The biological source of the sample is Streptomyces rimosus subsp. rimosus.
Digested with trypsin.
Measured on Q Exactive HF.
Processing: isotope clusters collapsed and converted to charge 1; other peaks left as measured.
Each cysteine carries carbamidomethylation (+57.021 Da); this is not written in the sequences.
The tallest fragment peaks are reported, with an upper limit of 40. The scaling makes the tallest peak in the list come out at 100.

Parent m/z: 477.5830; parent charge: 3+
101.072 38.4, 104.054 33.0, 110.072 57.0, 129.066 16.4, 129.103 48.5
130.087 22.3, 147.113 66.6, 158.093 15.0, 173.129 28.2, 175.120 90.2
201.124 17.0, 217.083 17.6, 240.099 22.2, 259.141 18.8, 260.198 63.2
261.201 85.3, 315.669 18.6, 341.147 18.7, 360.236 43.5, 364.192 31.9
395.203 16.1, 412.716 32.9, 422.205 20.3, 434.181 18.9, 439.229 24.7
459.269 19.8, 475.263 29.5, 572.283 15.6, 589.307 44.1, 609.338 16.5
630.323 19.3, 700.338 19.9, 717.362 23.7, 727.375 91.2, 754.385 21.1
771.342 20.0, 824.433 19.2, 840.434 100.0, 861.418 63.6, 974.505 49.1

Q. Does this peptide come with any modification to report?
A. Yes, it bears deamidation on N10.

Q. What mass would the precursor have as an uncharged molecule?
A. Taking the proton mass 1.00728 off the m/z and then multiplying by 3 gives 1429.727 Da.

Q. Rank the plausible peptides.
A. QQTVLGSQNN(deam)GKR
Conf.: almost certain
Lower-ranked matches: none found

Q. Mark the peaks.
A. 101.072 = a1, 158.093 = y1-NH3, 175.120 = y1, 240.099 = b2-NH3, 341.147 = b3-NH3, 360.236 = y3, 422.205 = y8-H2O++, 439.229 = b4-H2O, 475.263 = y4, 572.283 = y5-NH3, 589.307 = y5, 609.338 = b6-H2O, 700.338 = y6-NH3, 717.362 = y6, 824.433 = b8-H2O, 861.418 = y8, 974.505 = y9

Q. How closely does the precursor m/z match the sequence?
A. Calculation gives m/z 477.5831, hence an error of -0.1 ppm.

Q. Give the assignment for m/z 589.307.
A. That peak, m/z 589.307, is y5: the last 5 residues (NNGKR), charge 1+.

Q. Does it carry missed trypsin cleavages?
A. 1 in total, after K12.

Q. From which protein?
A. Cell division protein FtsZ (ftsZ, A0ABY3Z883), residues 321 to 333.